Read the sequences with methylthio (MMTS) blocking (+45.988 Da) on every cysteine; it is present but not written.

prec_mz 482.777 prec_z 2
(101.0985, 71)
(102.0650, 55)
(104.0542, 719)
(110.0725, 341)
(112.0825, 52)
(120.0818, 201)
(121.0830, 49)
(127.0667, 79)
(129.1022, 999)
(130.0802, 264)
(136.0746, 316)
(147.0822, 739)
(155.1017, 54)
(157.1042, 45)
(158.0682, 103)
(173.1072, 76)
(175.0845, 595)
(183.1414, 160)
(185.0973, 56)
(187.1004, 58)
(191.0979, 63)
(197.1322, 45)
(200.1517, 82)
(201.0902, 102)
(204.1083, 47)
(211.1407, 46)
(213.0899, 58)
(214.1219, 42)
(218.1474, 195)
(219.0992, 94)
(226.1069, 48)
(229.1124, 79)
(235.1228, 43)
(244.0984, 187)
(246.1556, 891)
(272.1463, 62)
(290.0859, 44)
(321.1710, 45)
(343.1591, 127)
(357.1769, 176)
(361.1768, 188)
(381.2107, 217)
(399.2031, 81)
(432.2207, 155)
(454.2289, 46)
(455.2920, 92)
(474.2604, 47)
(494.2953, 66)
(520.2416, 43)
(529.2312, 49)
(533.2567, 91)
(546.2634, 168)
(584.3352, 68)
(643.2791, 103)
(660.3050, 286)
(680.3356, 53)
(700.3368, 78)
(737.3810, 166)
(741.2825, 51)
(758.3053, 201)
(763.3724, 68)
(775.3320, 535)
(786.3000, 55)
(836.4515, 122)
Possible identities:
  KVNEIYAK (90%)
Theoretical neutral mass: 963.5389 Da
Explained intensity: 22%
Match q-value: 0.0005
Protein match: Uncharacterized protein (KY290_004620, A0ABQ7WBQ5)
Species: Solanum tuberosum
Annotation: 129.10 y1-18, 136.07 imm(Y), 381.21 y3, 218.15 y2, 737.38 y6, 836.45 y7, 584.34 b5, 494.30 y4, 474.26 precursor-17^2+, 211.14 b2-17, 454.23 b4-17

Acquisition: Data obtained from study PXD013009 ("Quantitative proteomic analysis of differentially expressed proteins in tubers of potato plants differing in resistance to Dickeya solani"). Taxonomy: Solanum tuberosum. Conditions of this sample: material: tuber tissue. The digestion used trypsin. Instrument used: Q Exactive.